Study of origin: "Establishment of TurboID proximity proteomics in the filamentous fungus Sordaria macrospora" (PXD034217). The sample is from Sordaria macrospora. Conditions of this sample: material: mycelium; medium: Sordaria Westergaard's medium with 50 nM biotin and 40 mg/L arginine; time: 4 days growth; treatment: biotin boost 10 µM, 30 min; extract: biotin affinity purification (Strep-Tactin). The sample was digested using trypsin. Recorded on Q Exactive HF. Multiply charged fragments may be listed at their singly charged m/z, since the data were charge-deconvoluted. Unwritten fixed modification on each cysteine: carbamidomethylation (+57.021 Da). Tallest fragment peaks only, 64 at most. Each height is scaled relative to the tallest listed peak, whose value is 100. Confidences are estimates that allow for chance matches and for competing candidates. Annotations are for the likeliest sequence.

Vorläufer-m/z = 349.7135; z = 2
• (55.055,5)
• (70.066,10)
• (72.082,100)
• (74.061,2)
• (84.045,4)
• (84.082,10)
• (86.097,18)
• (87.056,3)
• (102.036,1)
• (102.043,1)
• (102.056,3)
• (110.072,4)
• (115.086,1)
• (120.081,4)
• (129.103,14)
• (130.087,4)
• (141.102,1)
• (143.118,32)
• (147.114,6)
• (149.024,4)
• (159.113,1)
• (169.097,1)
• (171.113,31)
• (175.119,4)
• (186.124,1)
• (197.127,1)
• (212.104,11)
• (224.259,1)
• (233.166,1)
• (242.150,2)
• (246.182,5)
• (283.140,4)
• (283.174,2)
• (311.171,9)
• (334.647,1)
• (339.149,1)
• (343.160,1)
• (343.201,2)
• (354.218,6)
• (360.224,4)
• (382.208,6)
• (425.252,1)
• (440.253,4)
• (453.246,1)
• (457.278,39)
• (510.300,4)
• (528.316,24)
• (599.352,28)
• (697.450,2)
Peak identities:
  147.114 y1 +K
  246.182 y2 +V
  360.224 y3 +N
  457.278 y4 +P
  528.316 y5 +A
  599.352 y6 +A
  171.113 b2 +VA
  242.150 b3 +A
  453.246 b5 +PN
  129.103 y1-H2O
  130.087 y1-NH3
  343.201 y3-NH3
  440.253 y4-NH3
  143.118 a2
  425.252 a5
  141.102 internal AP-CO
  169.097 internal AP
  212.104 internal PN
  283.140 internal APN
  311.171 internal PNV
  382.208 internal APNV
  70.066 immonium P
  72.082 immonium V
  84.082 immonium K-NH3
  87.056 immonium N
Likeliest peptide: VAAPNVK
Confidence: high
Modifications: none
Molecular formula: C31H55N9O9
Matched intensity: 82%
Bond coverage: 6 of 6
Species: Sordaria macrospora
Neutral mass: 697.412 Da